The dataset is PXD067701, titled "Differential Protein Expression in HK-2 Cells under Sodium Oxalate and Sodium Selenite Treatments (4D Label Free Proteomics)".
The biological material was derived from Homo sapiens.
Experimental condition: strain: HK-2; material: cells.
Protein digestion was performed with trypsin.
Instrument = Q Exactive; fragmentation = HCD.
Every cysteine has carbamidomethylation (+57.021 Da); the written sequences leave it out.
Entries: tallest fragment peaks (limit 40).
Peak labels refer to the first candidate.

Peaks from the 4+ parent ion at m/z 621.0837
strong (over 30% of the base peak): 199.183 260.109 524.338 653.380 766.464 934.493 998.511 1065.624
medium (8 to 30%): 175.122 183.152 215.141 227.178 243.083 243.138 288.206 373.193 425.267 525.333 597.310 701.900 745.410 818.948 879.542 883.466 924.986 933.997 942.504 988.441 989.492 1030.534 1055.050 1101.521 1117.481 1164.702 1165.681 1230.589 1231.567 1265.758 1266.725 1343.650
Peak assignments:
175.122 → y1
288.206 → y2
425.267 → y3
524.338 → y4
653.380 → y5
766.464 → y6
879.542 → y7
1065.624 → y9
1164.702 → y10
701.900 → y12 2+
745.410 → y13 2+
818.948 → y14 2+
883.466 → y15 2+
933.997 → y16 2+
998.511 → y17 2+
1055.050 → y18 2+
260.109 → b2
373.193 → b3
924.986 → y16-H2O 2+
989.492 → y17-H2O 2+
243.083 → b2-NH3
597.310 → b5-H2O
199.183 → internal LL-CO
215.141 → internal LE-CO
227.178 → internal LL
243.138 → internal LE
934.493 → y16 2+ isotope
First choice: MQLLETEFSHTVGELIEVHLR
Match confidence: 99%
Could also be: none found
Modifications: none; Elemental formula: C110H177N29O34S; Monoisotopic mass: 2480.2733 Da; Precursor mass error: +13.0 ppm; Backbone bonds with an ion: 17 of 20; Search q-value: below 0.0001; Observed mass: 2480.306 Da; Order not shown by the fragments: M1-Q2, H10-T11, G13-E14